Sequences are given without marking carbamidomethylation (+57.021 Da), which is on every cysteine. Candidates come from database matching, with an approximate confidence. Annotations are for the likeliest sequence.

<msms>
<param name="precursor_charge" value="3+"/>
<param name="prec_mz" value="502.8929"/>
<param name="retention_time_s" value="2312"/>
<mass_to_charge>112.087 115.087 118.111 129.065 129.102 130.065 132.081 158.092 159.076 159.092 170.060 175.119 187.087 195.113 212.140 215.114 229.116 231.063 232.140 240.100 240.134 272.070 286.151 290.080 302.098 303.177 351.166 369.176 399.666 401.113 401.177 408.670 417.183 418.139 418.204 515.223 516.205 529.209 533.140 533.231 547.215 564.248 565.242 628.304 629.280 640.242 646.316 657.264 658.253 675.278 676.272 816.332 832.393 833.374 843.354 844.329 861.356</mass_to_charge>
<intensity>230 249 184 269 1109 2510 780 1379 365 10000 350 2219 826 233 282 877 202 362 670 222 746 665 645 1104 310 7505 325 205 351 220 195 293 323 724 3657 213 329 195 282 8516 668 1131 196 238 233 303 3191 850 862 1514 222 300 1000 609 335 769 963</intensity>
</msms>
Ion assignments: 175.119 -> y1 +R, 232.140 -> y2 +G, 303.177 -> y3 +A, 418.204 -> y4 +D, 533.231 -> y5 +D, 646.316 -> y6 +L, 832.393 -> y7 +W, 417.183 -> y10(3+) +CEQ, 547.215 -> b4, 675.278 -> b5 +Q, 861.356 -> b6 +W, 158.092 -> y1-NH3, 215.114 -> y2-NH3, 286.151 -> y3-NH3, 401.177 -> y4-NH3, 515.223 -> y5-H2O, 516.205 -> y5-NH3, 628.304 -> y6-H2O, 240.134 -> b2-H2O, 529.209 -> b4-H2O, 657.264 -> b5-H2O, 658.253 -> b5-NH3, 844.329 -> b6-NH3, 129.065 -> int. AG, 229.116 -> int. LD, 231.063 -> int. DD, 272.070 -> int. EC-H2O, 290.080 -> int. EC, 302.098 -> int. DDA, 418.139 -> int. CEQ, 112.087 -> imm R-NH3, 159.092 -> imm W
Match: KECEQWLDDAGR (prob. 99%)
Modifications: only the fixed ones
Molecular formula: C62H95N19O23S
Calculated monoisotopic mass: 1505.6569 Da
Precursor mass error: -0.0 ppm
Share of listed intensity explained: 81%
Backbone bonds with an ion: 9 of 11
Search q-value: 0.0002
Protein match: Uncharacterized protein (DPMN_026950, A0A9D4RET4)
Measured neutral mass: 1505.657 Da

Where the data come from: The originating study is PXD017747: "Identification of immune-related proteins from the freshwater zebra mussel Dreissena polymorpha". The sample derives from Dreissena polymorpha. The protein sample was treated with trypsin for digestion. Mass spectrometer: Q Exactive HF.